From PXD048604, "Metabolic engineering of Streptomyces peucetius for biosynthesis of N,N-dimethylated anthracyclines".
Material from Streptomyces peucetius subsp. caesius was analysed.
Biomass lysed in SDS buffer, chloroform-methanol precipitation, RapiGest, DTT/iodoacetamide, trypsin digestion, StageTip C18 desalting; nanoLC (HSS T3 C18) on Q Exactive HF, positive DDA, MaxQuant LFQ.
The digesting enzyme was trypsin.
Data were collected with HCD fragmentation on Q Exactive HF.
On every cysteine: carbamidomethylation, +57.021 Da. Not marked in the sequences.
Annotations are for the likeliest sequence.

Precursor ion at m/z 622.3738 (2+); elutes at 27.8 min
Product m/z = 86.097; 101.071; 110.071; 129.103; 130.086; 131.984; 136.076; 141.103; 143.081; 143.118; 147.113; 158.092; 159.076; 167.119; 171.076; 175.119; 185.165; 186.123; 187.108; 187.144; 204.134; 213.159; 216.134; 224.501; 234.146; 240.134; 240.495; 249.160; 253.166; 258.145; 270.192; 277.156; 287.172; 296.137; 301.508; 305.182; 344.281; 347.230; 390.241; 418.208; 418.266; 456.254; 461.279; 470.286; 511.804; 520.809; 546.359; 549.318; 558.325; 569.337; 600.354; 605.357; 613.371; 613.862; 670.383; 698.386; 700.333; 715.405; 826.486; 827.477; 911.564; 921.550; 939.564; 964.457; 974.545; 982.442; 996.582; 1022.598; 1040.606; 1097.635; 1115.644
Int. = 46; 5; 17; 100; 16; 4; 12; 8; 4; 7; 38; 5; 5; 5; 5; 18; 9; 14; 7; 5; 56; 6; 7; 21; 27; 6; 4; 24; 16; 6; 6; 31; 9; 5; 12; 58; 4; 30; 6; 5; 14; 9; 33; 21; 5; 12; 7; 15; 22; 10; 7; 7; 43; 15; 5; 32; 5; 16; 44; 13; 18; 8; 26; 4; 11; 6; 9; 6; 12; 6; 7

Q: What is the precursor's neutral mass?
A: With 1.00728 as the proton mass, (m/z − 1.00728) × 2 = 1242.733 Da.

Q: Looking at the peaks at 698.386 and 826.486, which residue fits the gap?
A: The spacing comes out at 128.100. That corresponds to lysine (K), residue mass 128.095.

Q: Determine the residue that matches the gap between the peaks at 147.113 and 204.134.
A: That is a gap of 57.021, so it matches glycine (G) (residue mass 57.021).

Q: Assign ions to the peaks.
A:
ion	m/z
y1 +K	147.113
y2 +G	204.134
y3 +T	305.182
y4 +L	418.266
y5 +K	546.359
y9	974.545
b2 +IR	270.192
b4 +GE	456.254
b5 +L	569.337
b6 +E	698.386
b7 +K	826.486
b8 +L	939.564
b8^2+	470.286
b9 +T	1040.606
b9^2+	520.809
b10 +G	1097.635
b10^2+	549.318
y1-H2O	129.103
y1-NH3	130.086
y2-H2O	186.123
y2-NH3	187.108
y3-H2O	287.172
b2-NH3	253.166
b8-H2O	921.550
b8-H2O^2+	461.279
b9-H2O	1022.598
b9-H2O^2+	511.804
a8	911.564
precursor-H2O^2+	613.371
precursor-NH3^2+	613.862
int TG	159.076
int EK-H2O	240.134
int EK	258.145
immonium L/I	86.097

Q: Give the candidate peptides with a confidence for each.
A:
* IRGELEKLTGK	0.99

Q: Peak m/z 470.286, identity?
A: m/z 470.286 corresponds to b8^2+, i.e. the first 8 residues (IRGELEKL), charge 2+.

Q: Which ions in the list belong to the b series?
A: b2, b4, b5, b6, b7, b8, b9 and b10.